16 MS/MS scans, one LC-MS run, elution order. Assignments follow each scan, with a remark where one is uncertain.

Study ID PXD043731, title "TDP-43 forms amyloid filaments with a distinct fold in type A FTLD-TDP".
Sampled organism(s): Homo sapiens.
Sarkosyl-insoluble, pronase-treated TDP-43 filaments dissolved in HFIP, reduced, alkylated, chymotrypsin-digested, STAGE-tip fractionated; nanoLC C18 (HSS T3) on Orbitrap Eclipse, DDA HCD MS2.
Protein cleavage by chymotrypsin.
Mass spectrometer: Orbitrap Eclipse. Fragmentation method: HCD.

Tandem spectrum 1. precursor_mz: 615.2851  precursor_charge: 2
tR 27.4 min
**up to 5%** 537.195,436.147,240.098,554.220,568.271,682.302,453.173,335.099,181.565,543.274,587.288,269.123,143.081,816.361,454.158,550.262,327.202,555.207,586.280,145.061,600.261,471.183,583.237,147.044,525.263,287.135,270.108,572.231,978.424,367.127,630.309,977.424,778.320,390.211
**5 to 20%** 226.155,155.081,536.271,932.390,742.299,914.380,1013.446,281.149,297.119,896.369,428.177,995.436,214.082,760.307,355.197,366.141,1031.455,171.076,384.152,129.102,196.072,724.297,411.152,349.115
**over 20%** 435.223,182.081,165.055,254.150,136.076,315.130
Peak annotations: none made
First choice: no confident match

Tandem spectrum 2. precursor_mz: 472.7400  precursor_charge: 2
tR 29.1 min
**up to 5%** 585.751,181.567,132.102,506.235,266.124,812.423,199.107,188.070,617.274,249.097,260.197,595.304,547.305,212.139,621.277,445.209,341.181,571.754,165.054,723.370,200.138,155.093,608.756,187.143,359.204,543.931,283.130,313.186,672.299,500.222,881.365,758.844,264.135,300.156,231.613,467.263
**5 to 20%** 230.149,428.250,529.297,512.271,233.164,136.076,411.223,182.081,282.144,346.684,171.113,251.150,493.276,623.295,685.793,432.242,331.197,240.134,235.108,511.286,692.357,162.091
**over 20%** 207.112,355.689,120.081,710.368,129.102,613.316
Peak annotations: 182.08 y1 +Y | 283.13 y2 +T | 411.22 y3 +K | 512.27 y4 +T | 613.32 y5 +T | 710.37 y6 +P | 355.69 y6++ | 235.11 b2 +SF | 595.30 y5-H2O | 692.36 y6-H2O | 346.68 y6-H2O++ | 207.11 a2 | 171.11 PT-CO internal | 199.11 PT internal | 212.14 TK-H2O internal | 230.15 TK internal | 282.14 PTT-H2O internal | 300.16 PTT internal | 313.19 TTK-H2O internal | 331.20 TTK internal | 428.25 PTTK internal | 432.24 TTKT internal | 529.30 PTTKT internal | 120.08 Imm-F | 136.08 Imm-Y
First choice: SFPTTKTY
Reliability: highly likely, 95%

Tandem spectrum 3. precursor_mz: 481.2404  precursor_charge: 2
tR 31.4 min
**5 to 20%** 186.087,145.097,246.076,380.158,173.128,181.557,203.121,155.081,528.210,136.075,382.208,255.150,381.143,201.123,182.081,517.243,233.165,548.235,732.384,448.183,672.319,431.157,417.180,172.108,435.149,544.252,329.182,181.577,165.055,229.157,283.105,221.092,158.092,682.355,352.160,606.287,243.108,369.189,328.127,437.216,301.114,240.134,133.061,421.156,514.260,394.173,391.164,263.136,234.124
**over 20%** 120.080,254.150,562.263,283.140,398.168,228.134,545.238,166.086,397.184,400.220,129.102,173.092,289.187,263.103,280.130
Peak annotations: 166.09 y1 +F | 280.13 y2 +N | 562.26 y5 +PGQ | 173.09 b2 +AT | 400.22 b4 +VQ | 682.36 b7 +PGQ | 263.10 y2-NH3 | 391.16 y3-NH3 | 448.18 y4-NH3 | 545.24 y5-NH3 | 155.08 b2-H2O | 254.15 b3-H2O | 382.21 b4-H2O | 145.10 a2 | 158.09 GQ-CO internal | 173.13 TV-CO internal | 186.09 GQ internal | 201.12 TV internal | 228.13 VQ internal | 243.11 QN internal | 283.14 QPG internal | 329.18 TVQ internal | 397.18 PGQN internal | 120.08 Imm-F
First choice: ATVQPGQNF
Reliability: highly likely, 85%
Protein: Proteasome subunit alpha type-5 (PSMA5, P28066)
Protein positions: 218-226

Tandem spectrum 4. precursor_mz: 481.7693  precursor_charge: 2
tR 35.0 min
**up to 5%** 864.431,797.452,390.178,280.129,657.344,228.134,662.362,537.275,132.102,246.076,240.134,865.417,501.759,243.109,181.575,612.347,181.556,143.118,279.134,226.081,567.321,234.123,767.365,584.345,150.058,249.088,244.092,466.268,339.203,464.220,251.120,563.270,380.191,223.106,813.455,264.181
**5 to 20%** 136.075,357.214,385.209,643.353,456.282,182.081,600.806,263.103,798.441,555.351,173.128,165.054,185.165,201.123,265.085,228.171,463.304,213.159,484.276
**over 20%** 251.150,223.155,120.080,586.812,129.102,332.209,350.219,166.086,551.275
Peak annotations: 166.09 y1 +F | 280.13 y2 +N | 228.17 b2 +VK | 357.21 b3 +E | 456.28 b4 +V | 555.35 b5 +V | 797.45 b7 +QN | 263.10 y2-NH3 | 390.18 y3-H2O | 339.20 b3-H2O | 120.08 Imm-F
First choice: VKEVVQNF
Reliability: highly likely, 95%
Protein: Coactosin-like protein (COTL1, Q14019)
Protein positions: 101-108

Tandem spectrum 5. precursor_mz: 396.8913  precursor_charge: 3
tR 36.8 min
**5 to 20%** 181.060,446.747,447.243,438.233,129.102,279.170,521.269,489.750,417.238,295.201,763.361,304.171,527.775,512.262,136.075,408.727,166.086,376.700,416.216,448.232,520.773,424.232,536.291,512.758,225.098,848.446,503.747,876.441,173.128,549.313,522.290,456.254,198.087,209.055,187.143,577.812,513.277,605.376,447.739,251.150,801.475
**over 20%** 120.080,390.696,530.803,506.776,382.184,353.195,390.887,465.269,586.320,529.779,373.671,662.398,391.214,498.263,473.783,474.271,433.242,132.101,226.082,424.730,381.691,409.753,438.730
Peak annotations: 132.10 y1 +L | 279.17 y2 +F | 605.38 y5 +GRI | 662.40 y6 +G | 409.75 y7++ +R | 473.78 y8++ +Q | 530.80 y9++ +N | 801.48 y7-NH3 | 465.27 y8-NH3++ | 522.29 y9-NH3++ | 225.10 b2-H2O | 226.08 b2-NH3 | 390.70 b7-NH3++ | 446.75 b8-H2O++ | 520.77 b9-NH3++ | 390.89 prec-H2O+++ | 391.21 prec-NH3+++ | 120.08 Imm-F
First choice: QNQRGGRIFL
Reliability: almost certain, 99%
Protein: Ferritin heavy chain (FTH1, P02794)
Protein positions: 74-83

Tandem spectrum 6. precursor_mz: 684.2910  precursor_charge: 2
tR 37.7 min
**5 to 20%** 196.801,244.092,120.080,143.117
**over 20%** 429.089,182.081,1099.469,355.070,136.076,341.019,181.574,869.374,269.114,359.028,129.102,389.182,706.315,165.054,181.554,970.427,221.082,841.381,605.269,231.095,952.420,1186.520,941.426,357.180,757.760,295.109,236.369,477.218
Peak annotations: 182.08 y1 +Y | 269.11 y2 +S | 605.27 b5 | 706.32 b6 +T | 869.37 b7 +Y | 970.43 b8 +T | 1099.47 b9 +E | 1186.52 b10 +S | 952.42 b8-H2O | 841.38 a7 | 120.08 Imm-F | 136.08 Imm-Y
First choice: RFADDTYTESY
Reliability: almost certain, 98%

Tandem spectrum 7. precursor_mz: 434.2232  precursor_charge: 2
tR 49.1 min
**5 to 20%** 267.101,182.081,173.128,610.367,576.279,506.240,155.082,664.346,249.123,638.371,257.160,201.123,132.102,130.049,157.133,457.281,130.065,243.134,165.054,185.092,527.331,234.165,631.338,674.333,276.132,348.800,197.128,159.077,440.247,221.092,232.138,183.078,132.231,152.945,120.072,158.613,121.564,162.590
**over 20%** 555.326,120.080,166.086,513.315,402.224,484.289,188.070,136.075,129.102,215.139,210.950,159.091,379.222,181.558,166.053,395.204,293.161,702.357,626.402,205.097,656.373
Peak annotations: none made
First choice: no reliable match

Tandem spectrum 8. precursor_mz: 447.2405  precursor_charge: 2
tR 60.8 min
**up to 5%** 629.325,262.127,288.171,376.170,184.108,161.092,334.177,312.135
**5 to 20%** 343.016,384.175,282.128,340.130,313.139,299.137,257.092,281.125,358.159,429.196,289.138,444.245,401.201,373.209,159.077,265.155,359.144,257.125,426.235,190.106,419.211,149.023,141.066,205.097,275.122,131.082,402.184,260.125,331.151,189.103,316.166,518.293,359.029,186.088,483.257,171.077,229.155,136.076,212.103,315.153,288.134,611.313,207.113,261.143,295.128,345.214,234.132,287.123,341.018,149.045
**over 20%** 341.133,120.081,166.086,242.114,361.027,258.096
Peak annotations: 166.09 y1 +F | 265.16 y2 +V | 260.13 b3 +TSA | 373.21 b4 +L | 444.25 b5 +A | 629.33 b7 +GQ | 171.08 b2-H2O | 242.11 b3-H2O | 426.24 b5-H2O | 483.26 b6-H2O | 611.31 b7-H2O | 161.09 a2 | 345.21 a4 | 257.13 AGQ internal | 120.08 Imm-F
First choice: TSALAGQVF
Reliability: highly likely, 90%
Protein: Hyaluronan and proteoglycan link protein 2 (HAPLN2, Q9GZV7)
Protein positions: 242-250

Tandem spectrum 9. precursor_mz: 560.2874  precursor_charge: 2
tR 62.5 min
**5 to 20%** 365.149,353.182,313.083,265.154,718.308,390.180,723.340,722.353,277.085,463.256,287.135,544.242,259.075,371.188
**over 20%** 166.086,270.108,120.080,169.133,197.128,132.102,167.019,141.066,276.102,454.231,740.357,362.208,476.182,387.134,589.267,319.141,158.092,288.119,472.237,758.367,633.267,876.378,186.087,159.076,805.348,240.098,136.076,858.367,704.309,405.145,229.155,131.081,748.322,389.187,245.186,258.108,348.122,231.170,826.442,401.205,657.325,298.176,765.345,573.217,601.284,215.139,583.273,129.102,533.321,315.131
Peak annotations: 166.09 y1 +F | 265.15 y2 +V | 362.21 y3 +P | 463.26 y4 +T | 258.11 b2 +EQ | 371.19 b3 +L | 472.24 b4 +T | 657.33 b6 +GQ | 758.37 b7 +T | 240.10 b2-H2O | 353.18 b3-H2O | 454.23 b4-H2O | 740.36 b7-H2O | 287.14 TGQ internal | 298.18 TPV internal | 120.08 Imm-F
First choice: EQLTGQTPVF
Reliability: almost certain, 99%
Protein: Large ribosomal subunit protein uL5 (RPL11, P62913)
Protein positions: 41-50

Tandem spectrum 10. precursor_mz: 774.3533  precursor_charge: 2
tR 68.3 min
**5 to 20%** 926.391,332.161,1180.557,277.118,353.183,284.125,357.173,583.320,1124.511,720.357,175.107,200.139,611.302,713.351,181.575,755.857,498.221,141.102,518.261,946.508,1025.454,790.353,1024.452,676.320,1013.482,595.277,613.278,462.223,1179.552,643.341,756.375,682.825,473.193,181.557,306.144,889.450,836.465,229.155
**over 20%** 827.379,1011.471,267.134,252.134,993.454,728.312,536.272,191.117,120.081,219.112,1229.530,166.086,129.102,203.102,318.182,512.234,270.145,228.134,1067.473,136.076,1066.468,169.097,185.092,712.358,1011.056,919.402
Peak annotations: none made
First choice: no reliable match

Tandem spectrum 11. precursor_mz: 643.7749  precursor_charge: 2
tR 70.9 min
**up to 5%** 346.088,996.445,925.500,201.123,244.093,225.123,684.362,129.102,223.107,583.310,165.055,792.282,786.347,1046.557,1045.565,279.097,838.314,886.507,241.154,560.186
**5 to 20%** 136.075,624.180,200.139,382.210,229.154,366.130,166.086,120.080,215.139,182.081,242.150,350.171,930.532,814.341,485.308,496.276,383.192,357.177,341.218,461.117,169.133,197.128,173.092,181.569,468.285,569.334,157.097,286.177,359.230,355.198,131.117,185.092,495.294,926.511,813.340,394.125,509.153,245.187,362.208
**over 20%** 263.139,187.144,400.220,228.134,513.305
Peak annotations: 166.09 y1 +F | 263.14 y2 +P | 350.17 y3 +S | 215.14 b2 +TI | 838.31 b7 | 197.13 b2-H2O | 187.14 a2 | 346.09 DDD internal | 394.13 YDD internal | 461.12 DDDD internal | 509.15 YDDD internal | 120.08 Imm-F | 136.08 Imm-Y
First choice: TIYDDDDVSPF
Reliability: highly likely, 85%
Protein: Proteasome subunit alpha type-1 (PSMA1, P25786)
Protein positions: 222-232

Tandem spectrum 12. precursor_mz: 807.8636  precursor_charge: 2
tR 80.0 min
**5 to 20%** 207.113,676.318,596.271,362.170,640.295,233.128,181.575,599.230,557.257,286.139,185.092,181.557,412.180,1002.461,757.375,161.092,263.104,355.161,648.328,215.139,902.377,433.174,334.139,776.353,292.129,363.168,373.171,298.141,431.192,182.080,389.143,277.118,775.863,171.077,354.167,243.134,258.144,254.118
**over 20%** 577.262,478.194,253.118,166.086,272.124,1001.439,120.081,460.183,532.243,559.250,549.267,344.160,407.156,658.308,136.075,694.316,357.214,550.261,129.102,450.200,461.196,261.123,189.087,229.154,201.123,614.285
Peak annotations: 166.09 y1 +F | 253.12 y2 +S | 354.17 y3 +T | 614.29 y5 +PY | 272.12 b3 +VGD | 557.26 b6 +IGD | 658.31 b7 +T | 757.38 b8 +V | 1001.44 b10 +ED | 596.27 y5-H2O | 254.12 b3-H2O | 640.30 b7-H2O | 129.10 a2 | 286.14 GDI internal | 344.16 PYT-H2O internal | 362.17 PYT internal | 373.17 GDTV internal | 120.08 Imm-F | 136.08 Imm-Y
First choice: VGDIGDTVEDPYTSF
Reliability: almost certain, 99%
Protein: Cofilin-2 (CFL2, Q9Y281)
Protein positions: 57-71

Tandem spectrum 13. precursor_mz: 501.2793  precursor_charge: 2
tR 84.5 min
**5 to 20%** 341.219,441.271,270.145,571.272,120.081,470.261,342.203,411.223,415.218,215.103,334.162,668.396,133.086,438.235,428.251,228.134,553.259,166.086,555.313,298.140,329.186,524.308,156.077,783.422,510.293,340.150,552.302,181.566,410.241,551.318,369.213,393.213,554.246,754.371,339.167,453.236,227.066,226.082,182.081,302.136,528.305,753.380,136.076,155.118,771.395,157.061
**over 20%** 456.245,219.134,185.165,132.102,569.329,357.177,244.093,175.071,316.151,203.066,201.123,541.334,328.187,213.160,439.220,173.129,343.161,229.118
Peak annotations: 132.10 y1 +L | 219.13 y2 +S | 334.16 y3 +D | 213.16 b2 +LV | 341.22 b3 +Q | 456.25 b4 +D | 569.33 b5 +L | 668.40 b6 +V | 783.42 b7 +D | 201.12 y2-H2O | 316.15 y3-H2O | 415.22 y4-H2O | 528.31 y5-H2O | 771.40 y7-H2O | 438.24 b4-H2O | 439.22 b4-NH3 | 551.32 b5-H2O | 552.30 b5-NH3 | 185.17 a2 | 428.25 a4 | 541.33 a5 | 175.07 DS-CO internal | 203.07 DS internal | 215.10 VD internal | 228.13 VQ internal | 229.12 DL internal | 244.09 QD internal | 302.14 VDS internal | 328.19 DLV internal | 343.16 VQD internal | 357.18 QDL internal
First choice: LVQDLVDSL
Reliability: almost certain, 98%
Protein: Reticulon-1 (RTN1, Q16799)
Protein positions: 695-703

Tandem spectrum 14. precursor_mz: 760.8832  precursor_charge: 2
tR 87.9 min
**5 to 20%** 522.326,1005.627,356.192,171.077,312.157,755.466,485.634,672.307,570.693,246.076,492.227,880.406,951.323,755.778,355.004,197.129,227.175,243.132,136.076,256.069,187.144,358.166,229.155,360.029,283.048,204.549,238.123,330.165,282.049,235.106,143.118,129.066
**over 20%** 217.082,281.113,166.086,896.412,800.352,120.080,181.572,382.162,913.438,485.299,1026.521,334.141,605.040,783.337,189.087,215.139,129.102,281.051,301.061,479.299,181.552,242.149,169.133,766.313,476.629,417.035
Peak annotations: 166.09 y1 +F | 281.11 y2 +D | 382.16 y3 +T | 242.15 b3 +AAV | 356.19 b4 +N | 800.35 b8 | 913.44 b9 +I | 1026.52 b10 +I | 896.41 b9-NH3 | 312.16 ITD-H2O internal | 330.17 ITD internal | 120.08 Imm-F
First choice: AAVNSNNEIIITDF
Reliability: almost certain, 99%
Protein: Tripartite motif-containing protein 2 (TRIM2, Q9C040)
Protein positions: 628-641

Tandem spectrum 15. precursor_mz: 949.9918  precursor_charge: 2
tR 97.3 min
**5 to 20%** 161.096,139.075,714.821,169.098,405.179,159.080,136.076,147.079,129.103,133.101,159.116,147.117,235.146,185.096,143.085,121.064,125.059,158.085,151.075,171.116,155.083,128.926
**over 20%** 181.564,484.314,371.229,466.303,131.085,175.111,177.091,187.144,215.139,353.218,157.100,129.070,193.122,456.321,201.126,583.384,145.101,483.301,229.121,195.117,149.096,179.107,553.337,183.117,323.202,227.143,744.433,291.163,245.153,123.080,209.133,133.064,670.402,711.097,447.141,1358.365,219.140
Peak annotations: none made
First choice: unidentified

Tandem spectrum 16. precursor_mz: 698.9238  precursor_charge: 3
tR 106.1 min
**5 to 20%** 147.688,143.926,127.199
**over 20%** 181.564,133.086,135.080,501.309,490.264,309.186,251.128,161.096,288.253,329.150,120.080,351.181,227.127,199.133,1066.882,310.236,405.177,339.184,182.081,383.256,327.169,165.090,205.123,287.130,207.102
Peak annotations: none made
First choice: no peptide assigned